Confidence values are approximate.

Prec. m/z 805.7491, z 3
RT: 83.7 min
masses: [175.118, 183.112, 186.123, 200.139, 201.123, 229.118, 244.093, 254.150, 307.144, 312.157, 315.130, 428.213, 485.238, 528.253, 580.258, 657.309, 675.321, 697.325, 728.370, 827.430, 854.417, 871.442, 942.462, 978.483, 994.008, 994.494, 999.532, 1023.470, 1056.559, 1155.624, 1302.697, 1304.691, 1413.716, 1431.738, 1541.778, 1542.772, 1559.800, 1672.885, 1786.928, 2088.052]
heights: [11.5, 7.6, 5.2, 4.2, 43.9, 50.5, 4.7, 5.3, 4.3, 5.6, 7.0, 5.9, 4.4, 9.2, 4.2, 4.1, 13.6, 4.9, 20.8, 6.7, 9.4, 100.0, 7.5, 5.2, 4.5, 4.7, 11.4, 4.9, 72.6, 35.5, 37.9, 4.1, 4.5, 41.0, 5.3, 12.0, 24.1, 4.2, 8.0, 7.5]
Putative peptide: VEVTAENLQEFVGKPVFTHDR
Conf.: 99%
Competing matches: -
Modifications: none
Elemental formula: C108H167N29O34
Calculated mass: 2414.2230 Da
Precursor error: +1.0 ppm
Share of listed intensity explained: 86%
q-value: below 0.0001
Fragment assignments: {"y1": 175.118, "internal GK": 186.123, "a2": 201.123, "b2": 229.118, "internal EN": 244.093, "internal AEN": 315.130, "internal AENL": 428.213, "internal ENLQ": 485.238, "y4": 528.253, "y5-H2O": 657.309, "y5": 675.321, "y7-NH3": 854.417, "y7": 871.442, "y17²⁺": 994.008, "y8": 999.532, "y9": 1056.559, "y10": 1155.624, "y11": 1302.697, "y12-H2O": 1413.716, "y12": 1431.738, "y13-H2O": 1541.778, "y13-NH3": 1542.772, "y13": 1559.800, "y14": 1672.885, "y15": 1786.928, "y18": 2088.052}

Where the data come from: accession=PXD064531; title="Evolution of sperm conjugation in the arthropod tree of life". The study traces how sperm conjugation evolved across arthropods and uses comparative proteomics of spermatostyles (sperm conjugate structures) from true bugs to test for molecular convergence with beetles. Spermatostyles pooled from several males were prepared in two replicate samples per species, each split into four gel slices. The sample: organism: Cuerna striata; material: spermatostyles (pooled from several males); extract: SDS-PAGE gel slice, in-gel tryptic digest; fraction: gel slice 2. Peptides were produced with trypsin as the protease. The mass spectrometer used for acquisition was Orbitrap Fusion Lumos.